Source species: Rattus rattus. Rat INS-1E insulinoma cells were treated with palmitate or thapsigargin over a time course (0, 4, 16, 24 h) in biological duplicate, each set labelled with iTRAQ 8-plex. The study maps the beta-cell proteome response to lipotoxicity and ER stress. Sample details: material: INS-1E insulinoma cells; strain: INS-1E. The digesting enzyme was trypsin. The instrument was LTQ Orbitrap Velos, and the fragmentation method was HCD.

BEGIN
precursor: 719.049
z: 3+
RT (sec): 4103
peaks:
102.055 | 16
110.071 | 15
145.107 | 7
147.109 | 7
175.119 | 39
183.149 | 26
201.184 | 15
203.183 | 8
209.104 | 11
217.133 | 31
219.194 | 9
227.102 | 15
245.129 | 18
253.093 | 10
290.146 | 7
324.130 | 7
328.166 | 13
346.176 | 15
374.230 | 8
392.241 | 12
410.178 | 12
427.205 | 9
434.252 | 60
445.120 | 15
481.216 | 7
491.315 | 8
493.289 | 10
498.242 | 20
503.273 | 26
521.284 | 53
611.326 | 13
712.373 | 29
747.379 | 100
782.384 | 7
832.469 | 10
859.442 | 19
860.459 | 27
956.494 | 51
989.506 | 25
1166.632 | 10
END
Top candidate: (+304.21)-ESPEIEPLPFTLAHDR - almost certain
Mods: an iTRAQ 8-plex tag on the N-terminus
Chemical formula: C90[13C]7H151N24[15N]O30
Calculated monoisotopic mass: 2154.1264 Da
Share of listed intensity explained: 85%
Bond coverage: 13 of 15
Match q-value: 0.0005
Order not fixed by the main ion series: P3-E4, P7-L8
Labelled peaks: 102.055 = immonium E, 110.071 = immonium H, 175.119 = y1, 209.104 = int. AH, 217.133 = int. PF-CO, 227.102 = int. PE, 245.129 = int. PF, 253.093 = int. HD, 290.146 = y2, 324.130 = int. AHD, 328.166 = int. PFT-H2O, 346.176 = int. PFT, 410.178 = y3-NH3, 427.205 = y3, 434.252 = b1, 481.216 = y4-NH3, 493.289 = a2, 498.242 = y4, 503.273 = b2-H2O, 521.284 = b2, 611.326 = y5, 712.373 = y6, 747.379 = b4, 832.469 = a5, 859.442 = y7, 860.459 = b5, 956.494 = y8, 989.506 = b6, 1166.632 = y10